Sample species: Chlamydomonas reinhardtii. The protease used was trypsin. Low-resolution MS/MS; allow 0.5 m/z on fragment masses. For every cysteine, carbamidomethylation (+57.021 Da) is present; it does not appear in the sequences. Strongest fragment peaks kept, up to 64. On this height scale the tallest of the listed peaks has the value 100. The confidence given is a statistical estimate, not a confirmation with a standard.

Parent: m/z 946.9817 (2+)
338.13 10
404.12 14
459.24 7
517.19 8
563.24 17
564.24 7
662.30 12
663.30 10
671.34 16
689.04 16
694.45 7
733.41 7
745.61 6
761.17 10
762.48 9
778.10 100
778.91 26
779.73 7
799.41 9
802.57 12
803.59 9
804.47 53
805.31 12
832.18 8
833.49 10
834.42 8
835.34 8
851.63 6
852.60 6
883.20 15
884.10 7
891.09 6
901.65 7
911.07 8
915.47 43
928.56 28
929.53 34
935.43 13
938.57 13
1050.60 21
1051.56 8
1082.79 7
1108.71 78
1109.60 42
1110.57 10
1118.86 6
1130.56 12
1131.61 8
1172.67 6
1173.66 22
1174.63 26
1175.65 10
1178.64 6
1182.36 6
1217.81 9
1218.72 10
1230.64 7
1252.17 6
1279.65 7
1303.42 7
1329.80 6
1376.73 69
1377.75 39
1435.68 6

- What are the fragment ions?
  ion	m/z
y6+	694.45
y8+ +QL	935.43
y9+ +D	1050.60
y10+ +K	1178.64
y11+ +T	1279.65
y12+ +P	1376.73
y12++	689.04
y13++ +L	745.61
y14++ +N	802.57
b3+ +CEN	404.12
b4+ +L	517.19
y8-H2O++	459.24
y9+ iso1	1051.56
y12+ iso1	1377.75

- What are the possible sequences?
  CENLPTKDQLYATIAR (near certain)

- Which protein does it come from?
  Uncharacterized protein (CHLRE_06g272850v5, A8HVP7), residues 176 to 191.

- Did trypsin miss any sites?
  1: after K7.

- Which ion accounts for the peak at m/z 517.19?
  What appears at m/z 517.19 is b4+, namely the first 4 residues (CENL), charge 1+.